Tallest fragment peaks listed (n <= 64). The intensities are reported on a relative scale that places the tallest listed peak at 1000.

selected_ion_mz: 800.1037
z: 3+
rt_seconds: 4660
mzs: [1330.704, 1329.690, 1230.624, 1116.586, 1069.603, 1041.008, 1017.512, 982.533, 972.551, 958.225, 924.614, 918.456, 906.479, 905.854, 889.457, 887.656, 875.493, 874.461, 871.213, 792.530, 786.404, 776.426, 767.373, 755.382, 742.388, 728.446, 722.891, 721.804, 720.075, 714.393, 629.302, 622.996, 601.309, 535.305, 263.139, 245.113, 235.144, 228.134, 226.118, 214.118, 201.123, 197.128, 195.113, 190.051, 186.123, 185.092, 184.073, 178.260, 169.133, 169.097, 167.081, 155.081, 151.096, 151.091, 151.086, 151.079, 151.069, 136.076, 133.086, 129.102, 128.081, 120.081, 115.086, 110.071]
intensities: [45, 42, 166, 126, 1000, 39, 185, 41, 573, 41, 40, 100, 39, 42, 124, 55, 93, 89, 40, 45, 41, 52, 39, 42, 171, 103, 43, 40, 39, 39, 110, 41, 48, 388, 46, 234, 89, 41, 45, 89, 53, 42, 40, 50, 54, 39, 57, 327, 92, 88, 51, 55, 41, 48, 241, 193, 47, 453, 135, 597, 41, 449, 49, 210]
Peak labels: y2+ +PE 245.113, y6+ 776.426, y7+ +V 875.493, y8+ +P 972.551, y9+ +P 1069.603, y9++ 535.305, b2+ +VY 263.139, b5+ +QTH 629.302, b6+ +I 742.388, b7+ +F 889.457, b8+ +Q 1017.512, b9+ +V 1116.586, b10+ +N 1230.624, b11+ +V 1329.690, a2+ 235.144, a5+ 601.309, a6+ 714.393, int. VP-CO 169.133, int. VN-CO 186.123, int. PP 195.113, int. VP 197.128, int. VN 214.118, int. QV 228.134, int. PVIRVY 728.446, imm(H) 110.071, imm(F) 120.081, imm(Y) 136.076, b11+ isotope 1330.704
Best match: VYQTHIFQVNVPPVIRVYPE (prob. 0.99)
Formula: C114H172N28O29 | Calculated monoisotopic mass: 2397.2845 Da | Precursor error: +2.0 ppm | Matched intensity: 63% | Cleavages seen: 12 of 19 | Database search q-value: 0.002 | Protein match: Follistatin-related protein 5 (FSTL5, Q8N475) | Location: 329-348 | Neutral mass: 2397.289 Da

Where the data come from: The sample analysed here came from Homo sapiens. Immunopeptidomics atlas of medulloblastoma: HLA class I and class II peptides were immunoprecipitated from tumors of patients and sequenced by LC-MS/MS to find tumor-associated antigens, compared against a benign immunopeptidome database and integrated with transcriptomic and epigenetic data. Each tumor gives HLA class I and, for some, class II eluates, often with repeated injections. Tissue lysed in CHAPS buffer; HLA-I (W6/32) and HLA-II (Tü39/L243) immunoaffinity purification, TFA elution, ultrafiltration; some ZipTip C18 desalted, others direct injection; label-free DDA on Orbitrap Fusion Lumos. Digestion: none; peptides measured without protease treatment. MS/MS on Orbitrap Fusion Lumos, fragmentation by HCD.